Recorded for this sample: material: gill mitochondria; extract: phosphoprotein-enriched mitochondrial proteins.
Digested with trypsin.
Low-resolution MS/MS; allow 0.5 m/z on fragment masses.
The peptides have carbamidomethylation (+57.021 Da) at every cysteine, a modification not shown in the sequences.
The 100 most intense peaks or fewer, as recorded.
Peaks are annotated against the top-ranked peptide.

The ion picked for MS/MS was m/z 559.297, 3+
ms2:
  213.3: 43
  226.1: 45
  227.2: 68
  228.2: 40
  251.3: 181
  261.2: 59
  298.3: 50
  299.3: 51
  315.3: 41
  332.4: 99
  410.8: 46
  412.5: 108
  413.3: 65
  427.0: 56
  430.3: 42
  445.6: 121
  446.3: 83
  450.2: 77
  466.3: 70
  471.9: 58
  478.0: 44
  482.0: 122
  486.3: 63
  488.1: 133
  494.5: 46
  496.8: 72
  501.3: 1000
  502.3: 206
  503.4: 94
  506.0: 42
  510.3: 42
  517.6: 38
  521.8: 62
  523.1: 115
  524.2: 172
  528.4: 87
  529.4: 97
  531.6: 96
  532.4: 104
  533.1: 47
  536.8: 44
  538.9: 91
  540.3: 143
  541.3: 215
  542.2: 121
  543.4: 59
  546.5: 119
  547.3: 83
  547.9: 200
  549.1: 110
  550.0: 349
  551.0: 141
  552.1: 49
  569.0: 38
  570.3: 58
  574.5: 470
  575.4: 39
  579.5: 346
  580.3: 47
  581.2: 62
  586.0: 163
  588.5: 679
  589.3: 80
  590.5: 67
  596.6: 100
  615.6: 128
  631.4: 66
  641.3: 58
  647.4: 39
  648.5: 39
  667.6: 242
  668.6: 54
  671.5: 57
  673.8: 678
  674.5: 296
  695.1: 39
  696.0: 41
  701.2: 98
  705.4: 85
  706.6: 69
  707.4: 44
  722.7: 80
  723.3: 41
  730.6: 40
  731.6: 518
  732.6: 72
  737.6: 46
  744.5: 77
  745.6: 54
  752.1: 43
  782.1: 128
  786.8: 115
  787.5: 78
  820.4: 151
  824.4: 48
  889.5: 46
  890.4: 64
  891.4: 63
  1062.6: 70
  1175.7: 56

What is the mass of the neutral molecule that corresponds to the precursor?
Multiplying (m/z − 1.00728) by 3 gives a neutral mass of 1674.869 Da.

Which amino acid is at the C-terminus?
It is arginine (R).

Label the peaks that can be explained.
y4	501.3
y4 2+	251.3
y6 +GI	671.5
y8 2+ +RD	471.9
y9 2+ +D	529.4
y10 2+ +I	586.0
y11 2+ +Y	667.6
y12 2+ +Q	731.6
y13 2+ +T	782.1
b7	890.4
b9 +DG	1062.6
b9 2+	531.6
b10 +I	1175.7
b10 2+	588.5
b12 2+ +PQ	701.2
b10-H2O 2+	579.5
y11 3+ or b7 2+	445.6
y12 3+ or b4-H2O	488.1
y4 iso1	502.3

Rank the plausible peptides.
{"LTQYIDRDGIPQTR": "99%"}

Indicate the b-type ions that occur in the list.
b7, b9, b10 and b12.